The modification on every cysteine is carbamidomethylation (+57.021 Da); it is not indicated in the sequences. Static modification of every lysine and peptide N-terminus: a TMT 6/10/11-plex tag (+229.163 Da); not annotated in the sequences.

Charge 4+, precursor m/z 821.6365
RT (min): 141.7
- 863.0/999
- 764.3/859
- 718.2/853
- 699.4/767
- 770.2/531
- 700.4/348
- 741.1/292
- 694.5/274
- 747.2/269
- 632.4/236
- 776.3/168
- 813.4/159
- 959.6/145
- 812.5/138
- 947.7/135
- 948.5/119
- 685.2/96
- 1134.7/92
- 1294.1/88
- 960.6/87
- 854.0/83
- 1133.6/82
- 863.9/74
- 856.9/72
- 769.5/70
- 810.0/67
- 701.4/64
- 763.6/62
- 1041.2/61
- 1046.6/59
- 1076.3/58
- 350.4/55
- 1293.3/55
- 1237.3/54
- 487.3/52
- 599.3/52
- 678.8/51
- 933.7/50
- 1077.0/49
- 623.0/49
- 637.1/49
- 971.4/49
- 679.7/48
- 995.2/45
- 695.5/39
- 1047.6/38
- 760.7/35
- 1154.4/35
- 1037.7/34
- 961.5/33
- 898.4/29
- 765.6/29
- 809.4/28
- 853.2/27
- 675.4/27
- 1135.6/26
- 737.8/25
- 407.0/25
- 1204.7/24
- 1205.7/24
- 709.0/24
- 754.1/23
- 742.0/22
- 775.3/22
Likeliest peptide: GAMMGCSNPHPHCQVWASSFLPDIAQR (very strong, 99%)
Theoretical neutral mass: 3282.5146 Da
Error: +0.7 ppm
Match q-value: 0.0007
Protein match: Galactose-1-phosphate uridylyltransferase (GALT, P07902)
Location: 175-201
Protein's organism: Homo sapiens
Order taken from the database: G1-P11, H12-V15, P22-D23, I24-R27
Interpreted peaks: 699.4 (y6) | 700.4 (y6 iso1) | 632.4 (b15+++) | 959.6 (y8) | 812.5 (y7) | 947.7 (b15++) | 685.2 (b11++) | 960.6 (y8 iso1) | 1133.6 (y10) | 1046.6 (y9) | 1293.3 (b21++) | 487.3 (y4) | 1047.6 (y9 iso1) | 1204.7 (y11)

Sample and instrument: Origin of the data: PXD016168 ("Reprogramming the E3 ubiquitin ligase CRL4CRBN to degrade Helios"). organism=Homo sapiens. The sample: run type: fraction series; strain: Jurkat; material: cells; health: T-cell acute lymphoblastic leukemia cell line; time: 4 hours; tmt channels: vehicle (DMSO) x3, ALV1 1 µM, ALV2 1 µM; fraction: 22. Digested with trypsin. Acquired on Orbitrap Fusion Lumos with CID. Fragments were measured at unit resolution, so match them within 0.5 m/z.